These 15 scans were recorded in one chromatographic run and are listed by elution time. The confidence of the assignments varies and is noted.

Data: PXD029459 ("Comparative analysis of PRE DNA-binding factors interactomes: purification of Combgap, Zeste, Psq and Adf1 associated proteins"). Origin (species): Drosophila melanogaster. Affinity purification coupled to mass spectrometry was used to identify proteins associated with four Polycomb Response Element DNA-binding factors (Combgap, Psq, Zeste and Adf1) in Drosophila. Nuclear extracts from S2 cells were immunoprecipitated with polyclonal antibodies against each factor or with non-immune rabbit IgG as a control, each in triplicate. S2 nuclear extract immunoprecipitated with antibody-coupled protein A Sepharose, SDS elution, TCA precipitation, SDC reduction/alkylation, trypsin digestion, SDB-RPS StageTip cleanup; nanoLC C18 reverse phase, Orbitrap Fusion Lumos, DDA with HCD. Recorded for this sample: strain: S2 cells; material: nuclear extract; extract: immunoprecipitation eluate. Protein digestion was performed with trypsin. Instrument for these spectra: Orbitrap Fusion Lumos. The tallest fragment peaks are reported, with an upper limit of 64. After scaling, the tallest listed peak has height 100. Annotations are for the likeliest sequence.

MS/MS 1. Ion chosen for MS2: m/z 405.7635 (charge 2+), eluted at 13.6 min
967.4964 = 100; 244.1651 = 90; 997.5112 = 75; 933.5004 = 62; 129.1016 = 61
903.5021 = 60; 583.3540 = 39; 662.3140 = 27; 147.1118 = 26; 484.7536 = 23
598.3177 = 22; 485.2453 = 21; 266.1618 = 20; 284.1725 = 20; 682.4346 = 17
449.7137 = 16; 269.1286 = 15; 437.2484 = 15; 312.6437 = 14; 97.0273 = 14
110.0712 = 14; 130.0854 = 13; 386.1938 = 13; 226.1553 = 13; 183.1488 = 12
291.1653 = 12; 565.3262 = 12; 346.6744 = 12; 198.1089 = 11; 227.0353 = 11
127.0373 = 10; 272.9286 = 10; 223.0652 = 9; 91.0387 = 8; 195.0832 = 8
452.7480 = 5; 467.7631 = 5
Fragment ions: 147.1118 y1 +K, 284.1725 y2 +H, 583.3540 y5 +TVV, 682.4346 y6 +V, 129.1016 y1-H2O, 130.0854 y1-NH3, 266.1618 y2-H2O, 110.0712 imm. H
ID: KVTVVHK 90%
PTMs: none
Share of listed intensity explained: 23%
Cleavages seen: 4 of 6
Protein match: Probable isocitrate dehydrogenase [NAD] subunit alpha, mitochondrial (Idh3a, Q9VWH4)
Organism: Drosophila melanogaster

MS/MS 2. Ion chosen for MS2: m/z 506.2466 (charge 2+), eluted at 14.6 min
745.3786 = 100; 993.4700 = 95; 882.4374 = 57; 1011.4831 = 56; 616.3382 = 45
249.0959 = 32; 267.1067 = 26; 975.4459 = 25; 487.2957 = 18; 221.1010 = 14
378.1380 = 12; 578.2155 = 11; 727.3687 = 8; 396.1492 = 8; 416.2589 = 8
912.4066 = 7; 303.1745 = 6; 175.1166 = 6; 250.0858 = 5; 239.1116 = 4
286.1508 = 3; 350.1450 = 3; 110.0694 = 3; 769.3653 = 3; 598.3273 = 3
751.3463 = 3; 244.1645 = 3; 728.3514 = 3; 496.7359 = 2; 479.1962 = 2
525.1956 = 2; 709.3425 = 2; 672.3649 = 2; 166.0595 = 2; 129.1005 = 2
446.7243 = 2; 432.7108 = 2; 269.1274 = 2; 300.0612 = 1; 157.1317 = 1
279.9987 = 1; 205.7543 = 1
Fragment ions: 175.1166 y1 +R, 303.1745 y2 +Q, 416.2589 y3 +I, 487.2957 y4 +A, 616.3382 y5 +E, 745.3786 y6 +E, 882.4374 y7 +H, 267.1067 b2 +EH, 396.1492 b3 +E, 525.1956 b4 +E, 286.1508 y2-NH3, 598.3273 y5-H2O, 727.3687 y6-H2O, 728.3514 y6-NH3, 249.0959 b2-H2O, 378.1380 b3-H2O, 578.2155 b5-H2O, 239.1116 a2, 1011.4831 prec, 110.0694 imm. H
ID: EHEEAIQR 99%
PTMs: none
Share of listed intensity explained: 69%
Cleavages seen: 7 of 7
Protein match: ATP synthase F1 subunit epsilon (BcDNA:RE33866, Q0E8X8)
Organism: Drosophila melanogaster

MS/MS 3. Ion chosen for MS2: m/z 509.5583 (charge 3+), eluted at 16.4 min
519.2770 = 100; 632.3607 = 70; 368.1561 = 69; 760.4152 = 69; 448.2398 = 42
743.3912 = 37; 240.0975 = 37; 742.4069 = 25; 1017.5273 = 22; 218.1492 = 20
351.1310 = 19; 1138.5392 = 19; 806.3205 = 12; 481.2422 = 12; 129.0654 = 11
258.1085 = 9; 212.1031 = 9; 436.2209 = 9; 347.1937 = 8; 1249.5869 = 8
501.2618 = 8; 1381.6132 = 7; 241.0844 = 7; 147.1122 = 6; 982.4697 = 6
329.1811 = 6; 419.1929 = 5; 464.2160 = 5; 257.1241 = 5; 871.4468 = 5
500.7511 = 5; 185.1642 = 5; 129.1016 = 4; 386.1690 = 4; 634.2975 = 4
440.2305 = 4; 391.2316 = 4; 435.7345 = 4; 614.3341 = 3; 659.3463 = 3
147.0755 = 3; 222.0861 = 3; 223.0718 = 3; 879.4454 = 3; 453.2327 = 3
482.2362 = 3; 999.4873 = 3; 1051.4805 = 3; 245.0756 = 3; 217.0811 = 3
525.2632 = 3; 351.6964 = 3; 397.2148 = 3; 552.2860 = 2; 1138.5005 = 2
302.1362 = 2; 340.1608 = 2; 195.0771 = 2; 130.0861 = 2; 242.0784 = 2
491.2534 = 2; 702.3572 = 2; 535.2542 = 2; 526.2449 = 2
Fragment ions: 147.1122 y1 +K, 391.2316 y3 +PF, 879.4454 y8, 440.2305 y8²⁺, 1138.5392 y11 +SGD, 634.2975 y12²⁺ +E, 129.1016 y1-H2O, 130.0861 y1-NH3, 1249.5869 y12-H2O, 242.0784 b3-H2O
ID: GSDESGDGSESKPFK 90%
PTMs: none
Share of listed intensity explained: 7%
Cleavages seen: 5 of 14
Protein match: Asparagine--tRNA ligase, cytoplasmic (AsnRS, Q9V434)
Organism: Drosophila melanogaster
Likely also present: EQQLATEAK, 2+, precursor 509.26. Ions: 218.1492 y2, 258.1085 b2, 347.1937 y3, 448.2398 y4, 519.2770 y5, 632.3607 y6, 760.4152 y7

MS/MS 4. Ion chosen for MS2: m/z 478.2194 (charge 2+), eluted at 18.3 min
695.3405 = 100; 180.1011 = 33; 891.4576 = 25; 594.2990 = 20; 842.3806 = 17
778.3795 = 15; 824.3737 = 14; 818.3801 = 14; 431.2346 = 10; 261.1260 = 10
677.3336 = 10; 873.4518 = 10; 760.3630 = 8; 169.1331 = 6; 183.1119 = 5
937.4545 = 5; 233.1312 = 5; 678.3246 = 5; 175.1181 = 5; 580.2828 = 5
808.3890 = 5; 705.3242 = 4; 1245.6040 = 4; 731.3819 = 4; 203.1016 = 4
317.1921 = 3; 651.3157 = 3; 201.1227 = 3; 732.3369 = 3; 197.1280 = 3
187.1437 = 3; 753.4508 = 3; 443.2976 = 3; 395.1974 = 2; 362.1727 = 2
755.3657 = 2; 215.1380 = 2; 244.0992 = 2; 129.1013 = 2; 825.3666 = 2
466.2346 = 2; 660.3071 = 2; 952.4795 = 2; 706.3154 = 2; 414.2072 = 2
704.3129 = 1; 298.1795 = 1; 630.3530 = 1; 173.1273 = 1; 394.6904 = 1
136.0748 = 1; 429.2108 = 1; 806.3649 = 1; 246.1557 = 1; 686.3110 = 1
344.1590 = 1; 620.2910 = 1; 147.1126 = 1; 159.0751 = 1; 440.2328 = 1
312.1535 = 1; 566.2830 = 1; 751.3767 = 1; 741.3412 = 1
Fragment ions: 175.1181 y1 +R, 395.1974 y3 +GY, 466.2346 y4 +A, 580.2828 y5 +N, 808.3890 y7 +LD, 261.1260 b2 +M[Oxidation]L, 197.1280 b2-CH4SO, 312.1535 b3-CH4SO, 233.1312 a2, 136.0748 imm. Y
ID: M[Oxidation]LDNAGYR 90%
PTMs: oxidation on M1
Share of listed intensity explained: 10%
Cleavages seen: 6 of 7
Likely also present: LM[Oxidation]TYNAAR, 2+, precursor 478.24. Ions: 246.1557 y2, 317.1921 y3, 362.1727 b3, 431.2346 y4, 594.2990 y5, 695.3405 y6, 842.3806 y7

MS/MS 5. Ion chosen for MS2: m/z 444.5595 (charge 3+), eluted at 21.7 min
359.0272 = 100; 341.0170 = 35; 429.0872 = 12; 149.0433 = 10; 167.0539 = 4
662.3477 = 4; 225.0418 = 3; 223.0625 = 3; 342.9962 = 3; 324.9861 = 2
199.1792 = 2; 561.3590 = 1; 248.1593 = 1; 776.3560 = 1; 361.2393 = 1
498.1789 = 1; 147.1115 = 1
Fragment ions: 147.1115 y1 +K, 248.1593 y2 +T, 361.2393 y3 +L, 561.3590 y5 +SL, 498.1789 b4
ID: C[Carbamidomethyl]AHEATTSLLTK 90%
PTMs: carbamidomethylation on C1
Share of listed intensity explained: 3%
Cleavages seen: 5 of 11
Protein match: AFG3 like matrix AAA peptidase subunit 2, isoform A (Afg3l2, Q8T4G5)
Organism: Drosophila melanogaster

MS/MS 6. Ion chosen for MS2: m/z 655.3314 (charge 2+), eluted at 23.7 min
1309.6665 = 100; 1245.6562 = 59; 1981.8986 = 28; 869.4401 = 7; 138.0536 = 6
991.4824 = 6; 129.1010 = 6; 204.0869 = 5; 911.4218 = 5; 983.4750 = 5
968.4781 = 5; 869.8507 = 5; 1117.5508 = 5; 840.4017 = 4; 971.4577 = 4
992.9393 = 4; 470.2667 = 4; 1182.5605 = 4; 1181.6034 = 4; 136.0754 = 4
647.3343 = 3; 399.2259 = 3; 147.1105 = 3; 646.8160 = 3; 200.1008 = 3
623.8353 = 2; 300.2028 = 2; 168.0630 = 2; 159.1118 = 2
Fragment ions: 147.1105 y1 +K, 911.4218 y8, 399.2259 b5, 470.2667 b6 +A, 869.4401 b10, 129.1010 y1-H2O, 1117.5508 y12-CH4SO, 646.8160 prec-NH3²⁺
ID: KGAAAAGLNDFM[Oxidation]K 90%
PTMs: oxidation on M12
Share of listed intensity explained: 12%
Cleavages seen: 4 of 12
Protein match: Stress-induced-phosphoprotein 1 (Stip1, Q9VPN5)
Organism: Drosophila melanogaster

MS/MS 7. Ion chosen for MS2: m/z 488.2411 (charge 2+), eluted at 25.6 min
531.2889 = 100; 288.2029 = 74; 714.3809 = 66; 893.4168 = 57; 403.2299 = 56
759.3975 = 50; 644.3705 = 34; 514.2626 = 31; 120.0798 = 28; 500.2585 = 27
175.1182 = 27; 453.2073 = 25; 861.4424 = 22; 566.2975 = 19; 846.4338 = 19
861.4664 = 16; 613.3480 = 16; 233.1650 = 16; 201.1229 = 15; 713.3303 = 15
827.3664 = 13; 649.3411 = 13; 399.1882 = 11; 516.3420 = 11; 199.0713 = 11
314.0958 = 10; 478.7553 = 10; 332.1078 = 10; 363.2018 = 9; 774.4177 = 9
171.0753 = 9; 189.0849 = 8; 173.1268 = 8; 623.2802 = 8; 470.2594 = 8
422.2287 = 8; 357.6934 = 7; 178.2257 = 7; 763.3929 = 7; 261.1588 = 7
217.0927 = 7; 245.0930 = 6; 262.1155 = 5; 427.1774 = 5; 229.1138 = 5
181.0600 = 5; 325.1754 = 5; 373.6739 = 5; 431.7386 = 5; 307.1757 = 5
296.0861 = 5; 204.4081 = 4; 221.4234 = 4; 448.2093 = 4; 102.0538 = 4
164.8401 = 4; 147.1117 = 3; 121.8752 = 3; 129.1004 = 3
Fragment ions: 175.1182 y1 +R, 288.2029 y2 +L, 403.2299 y3 +D, 531.2889 y4 +Q, 644.3705 y5 +L, 759.3975 y6 +D, 846.4338 y7 +S, 332.1078 b3 +ESD, 514.2626 y4-NH3, 199.0713 b2-H2O, 314.0958 b3-H2O, 427.1774 b4-H2O, 102.0538 a1, 189.0849 a2, 470.2594 internal LQDL
ID: ESDLQDLR 99%
PTMs: none
Share of listed intensity explained: 45%
Cleavages seen: 7 of 7

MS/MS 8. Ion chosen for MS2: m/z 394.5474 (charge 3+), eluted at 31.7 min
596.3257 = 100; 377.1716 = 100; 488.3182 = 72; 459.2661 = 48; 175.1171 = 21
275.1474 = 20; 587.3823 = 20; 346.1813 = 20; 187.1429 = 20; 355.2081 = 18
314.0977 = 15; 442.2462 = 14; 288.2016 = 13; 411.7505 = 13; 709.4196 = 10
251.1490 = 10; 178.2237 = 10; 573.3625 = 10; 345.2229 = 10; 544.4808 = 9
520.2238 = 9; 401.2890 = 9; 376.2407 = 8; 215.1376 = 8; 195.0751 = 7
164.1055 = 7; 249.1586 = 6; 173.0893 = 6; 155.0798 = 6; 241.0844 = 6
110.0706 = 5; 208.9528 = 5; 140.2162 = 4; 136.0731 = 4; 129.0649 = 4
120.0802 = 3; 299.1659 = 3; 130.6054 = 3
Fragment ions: 175.1171 y1 +R, 346.1813 y3 +GN, 459.2661 y4 +I, 596.3257 y5 +H, 355.2081 y6²⁺ +I, 411.7505 y7²⁺ +L, 241.0844 b2-H2O, 110.0706 imm. H
ID: EETLIHIGNR 99%
PTMs: none
Share of listed intensity explained: 35%
Cleavages seen: 6 of 9
Protein match: 2-oxoglutarate dehydrogenase, mitochondrial (Ogdh1, A8JNU6)
Organism: Drosophila melanogaster

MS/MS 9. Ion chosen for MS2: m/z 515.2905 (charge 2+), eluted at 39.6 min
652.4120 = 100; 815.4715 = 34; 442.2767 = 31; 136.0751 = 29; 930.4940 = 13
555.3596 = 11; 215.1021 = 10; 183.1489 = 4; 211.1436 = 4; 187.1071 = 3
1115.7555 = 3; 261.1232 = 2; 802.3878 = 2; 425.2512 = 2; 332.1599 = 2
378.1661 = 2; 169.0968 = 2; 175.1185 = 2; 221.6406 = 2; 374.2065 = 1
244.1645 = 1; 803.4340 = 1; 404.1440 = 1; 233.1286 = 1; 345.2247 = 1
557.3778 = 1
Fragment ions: 175.1185 y1 +R, 345.2247 y3 +AV, 442.2767 y4 +P, 221.6406 y4²⁺, 555.3596 y5 +L, 652.4120 y6 +P, 815.4715 y7 +Y, 930.4940 y8 +D, 215.1021 b2 +VD, 378.1661 b3 +Y, 425.2512 y4-NH3, 187.1071 a2, 169.0968 internal PA, 183.1489 internal PL-CO, 211.1436 internal PL, 233.1286 internal YP-CO, 261.1232 internal YP, 374.2065 internal YPL, 136.0751 imm. Y
ID: VDYPLPAVR 99%
PTMs: none
Share of listed intensity explained: 96%
Cleavages seen: 7 of 8
Protein match: Cytochrome c oxidase subunit 4 (COX4, Q9VIQ8)
Organism: Drosophila melanogaster

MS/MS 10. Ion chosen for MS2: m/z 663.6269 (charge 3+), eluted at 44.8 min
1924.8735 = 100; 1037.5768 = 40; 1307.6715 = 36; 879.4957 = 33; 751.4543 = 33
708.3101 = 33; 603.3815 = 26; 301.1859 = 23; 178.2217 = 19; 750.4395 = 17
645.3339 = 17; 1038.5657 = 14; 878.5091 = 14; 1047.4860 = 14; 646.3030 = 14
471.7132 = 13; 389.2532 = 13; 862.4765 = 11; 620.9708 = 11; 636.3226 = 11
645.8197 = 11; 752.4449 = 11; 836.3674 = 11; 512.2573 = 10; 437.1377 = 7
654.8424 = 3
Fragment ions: 301.1859 y3 +PGK, 708.3101 b5, 471.7132 b7²⁺ +PH
ID: HM[Oxidation]YLFPHFSDM[Oxidation]YSPGK 60%; else none of these 40%

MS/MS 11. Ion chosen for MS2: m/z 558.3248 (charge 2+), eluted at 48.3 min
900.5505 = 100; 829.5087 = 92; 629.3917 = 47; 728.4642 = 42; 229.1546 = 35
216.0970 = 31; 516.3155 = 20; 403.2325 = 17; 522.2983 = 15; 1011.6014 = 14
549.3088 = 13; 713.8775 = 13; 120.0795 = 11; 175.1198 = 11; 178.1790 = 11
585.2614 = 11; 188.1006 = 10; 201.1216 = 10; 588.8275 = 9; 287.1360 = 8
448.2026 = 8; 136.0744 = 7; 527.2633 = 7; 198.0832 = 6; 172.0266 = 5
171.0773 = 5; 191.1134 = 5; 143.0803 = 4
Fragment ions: 175.1198 y1 +R, 403.2325 y3 +LD, 516.3155 y4 +L, 629.3917 y5 +L, 728.4642 y6 +V, 829.5087 y7 +T, 900.5505 y8 +A, 216.0970 b2 +NT, 287.1360 b3 +A, 188.1006 a2, 549.3088 prec-H2O²⁺, 201.1216 internal TV
ID: NTATVLLLDR 99%
PTMs: none
Share of listed intensity explained: 71%
Cleavages seen: 7 of 9
Protein match: Ankyrin repeat domain-containing protein 49 (Ankrd49, Q9V3Y0)
Organism: Drosophila melanogaster

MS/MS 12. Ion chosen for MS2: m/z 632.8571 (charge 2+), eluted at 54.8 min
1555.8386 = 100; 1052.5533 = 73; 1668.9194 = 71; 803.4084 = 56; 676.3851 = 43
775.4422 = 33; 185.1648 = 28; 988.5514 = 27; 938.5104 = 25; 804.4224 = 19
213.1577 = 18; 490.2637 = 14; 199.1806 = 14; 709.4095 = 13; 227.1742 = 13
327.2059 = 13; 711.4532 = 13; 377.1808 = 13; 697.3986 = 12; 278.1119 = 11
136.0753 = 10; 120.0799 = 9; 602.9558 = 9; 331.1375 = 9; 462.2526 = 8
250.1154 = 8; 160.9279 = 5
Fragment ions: 676.3851 y5, 775.4422 y6 +V, 938.5104 y7 +Y, 1052.5533 y8 +N, 213.1577 b2 +VL, 327.2059 b3 +N, 490.2637 b4 +Y, 711.4532 y6-CH4SO, 988.5514 y8-CH4SO, 185.1648 a2, 377.1808 internal NYV, 136.0753 imm. Y
ID: VLNYVLM[Oxidation]QLR 90%
PTMs: oxidation on M7
Share of listed intensity explained: 46%
Cleavages seen: 4 of 9
Protein match: Ran GTPase-activating protein (RanGAP, Q9VIW3)
Organism: Drosophila melanogaster

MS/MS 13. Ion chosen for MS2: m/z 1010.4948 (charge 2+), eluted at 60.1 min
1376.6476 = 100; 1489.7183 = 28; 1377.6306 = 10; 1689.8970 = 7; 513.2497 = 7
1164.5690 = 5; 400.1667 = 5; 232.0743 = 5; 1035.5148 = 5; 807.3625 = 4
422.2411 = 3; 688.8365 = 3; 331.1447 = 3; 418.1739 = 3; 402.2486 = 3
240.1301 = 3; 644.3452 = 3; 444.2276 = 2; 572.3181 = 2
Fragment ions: 402.2486 y3 +NIR, 1035.5148 y9, 1164.5690 y10 +E, 1376.6476 y12 +PD, 688.8365 y12²⁺, 1489.7183 y13 +L, 232.0743 b2 +AC[Carbamidomethyl], 331.1447 b3 +V, 418.1739 b4 +S, 644.3452 b6 +IL, 400.1667 b4-H2O, 513.2497 b5-H2O
ID: AC[Carbamidomethyl]VSILPDEGTFNVDNIR 90%
PTMs: carbamidomethylation on C2
Share of listed intensity explained: 84%
Cleavages seen: 8 of 17
Protein match: T-complex protein 1 subunit theta (CCT8, Q7K3J0)
Organism: Drosophila melanogaster

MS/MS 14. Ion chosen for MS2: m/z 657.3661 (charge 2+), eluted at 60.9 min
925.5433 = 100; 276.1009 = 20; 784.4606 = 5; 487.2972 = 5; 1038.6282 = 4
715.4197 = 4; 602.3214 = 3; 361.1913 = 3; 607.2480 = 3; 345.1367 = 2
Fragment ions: 487.2972 y4, 602.3214 y5 +D, 925.5433 y8 +PLL, 1038.6282 y9 +I, 276.1009 b3 +GAM[Oxidation]
ID: GAM[Oxidation]IPLLDLAQR 90%
PTMs: oxidation on M3
Share of listed intensity explained: 89%
Cleavages seen: 4 of 11
Protein match: GH08937p (ND-24, Q7JYN2)
Organism: Drosophila melanogaster

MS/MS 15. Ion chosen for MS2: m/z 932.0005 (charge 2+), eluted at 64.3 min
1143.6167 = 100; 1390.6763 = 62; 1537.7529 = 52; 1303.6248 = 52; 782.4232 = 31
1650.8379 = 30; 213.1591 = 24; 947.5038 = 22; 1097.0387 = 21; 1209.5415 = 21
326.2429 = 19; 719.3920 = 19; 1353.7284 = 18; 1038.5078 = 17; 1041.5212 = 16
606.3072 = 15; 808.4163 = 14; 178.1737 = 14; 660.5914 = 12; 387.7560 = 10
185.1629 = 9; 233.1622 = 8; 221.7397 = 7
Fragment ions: 606.3072 y5, 719.3920 y6 +I, 947.5038 y8 +DI, 1143.6167 y10 +PV, 1390.6763 y12 +SC[Carbamidomethyl], 1537.7529 y13 +F, 1650.8379 y14 +I, 213.1591 b2 +IV, 326.2429 b3 +I, 185.1629 a2
ID: IVIFSC[Carbamidomethyl]PVDIIQTETK 90%
PTMs: carbamidomethylation on C6
Share of listed intensity explained: 59%
Cleavages seen: 7 of 15
Protein match: T-complex protein 1 subunit theta (CCT8, Q7K3J0)
Organism: Drosophila melanogaster